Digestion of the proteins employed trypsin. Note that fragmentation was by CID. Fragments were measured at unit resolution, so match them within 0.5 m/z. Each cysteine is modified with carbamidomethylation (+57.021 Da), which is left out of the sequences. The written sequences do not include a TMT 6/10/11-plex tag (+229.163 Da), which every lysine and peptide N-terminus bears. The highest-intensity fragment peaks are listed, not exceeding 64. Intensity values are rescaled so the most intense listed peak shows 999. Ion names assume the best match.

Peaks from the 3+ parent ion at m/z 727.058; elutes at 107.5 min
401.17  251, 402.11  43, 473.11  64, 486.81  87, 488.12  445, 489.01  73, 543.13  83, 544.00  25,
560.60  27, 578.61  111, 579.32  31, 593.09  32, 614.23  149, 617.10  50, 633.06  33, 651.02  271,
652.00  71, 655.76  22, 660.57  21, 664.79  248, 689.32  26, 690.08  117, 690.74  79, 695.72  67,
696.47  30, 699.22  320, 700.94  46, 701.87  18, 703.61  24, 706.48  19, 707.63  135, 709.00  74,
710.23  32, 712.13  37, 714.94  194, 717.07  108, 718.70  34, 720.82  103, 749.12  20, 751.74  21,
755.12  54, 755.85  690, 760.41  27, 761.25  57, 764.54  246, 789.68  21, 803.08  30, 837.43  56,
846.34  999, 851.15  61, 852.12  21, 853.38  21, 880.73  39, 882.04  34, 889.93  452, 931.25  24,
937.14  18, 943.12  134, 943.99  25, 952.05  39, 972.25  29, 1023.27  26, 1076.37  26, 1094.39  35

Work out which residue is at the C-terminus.
Residue: arginine (R).

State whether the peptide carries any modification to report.
No modification to report.

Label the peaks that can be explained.
401.17	y3 +PER
488.12	y4 +S
651.02	y5 +Y
1094.39	y10
486.81	b7(2+)
578.61	b9(2+) +IA
614.23	b10(2+) +A
664.79	b11(2+) +T
846.34	b14(2+) +SLY
889.93	b15(2+) +S
699.22	b12-H2O(2+)
755.85	b13-H2O(2+)
402.11	y3 M+1
489.01	y4 M+1
652.00	y5 M+1

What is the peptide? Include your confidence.
1. VVEPGNFIAATSLYSPER 99%

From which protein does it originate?
D-beta-hydroxybutyrate dehydrogenase, mitochondrial (Bdh1, Q80XN0), residues 235 to 252.

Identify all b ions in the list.
b7, b9, b10, b11, b14 and b15.

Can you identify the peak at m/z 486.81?
The ion b7(2+) accounts for m/z 486.81: the first 7 residues (VVEPGNF), charge 2+.

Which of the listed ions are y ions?
y3, y4, y5 and y10.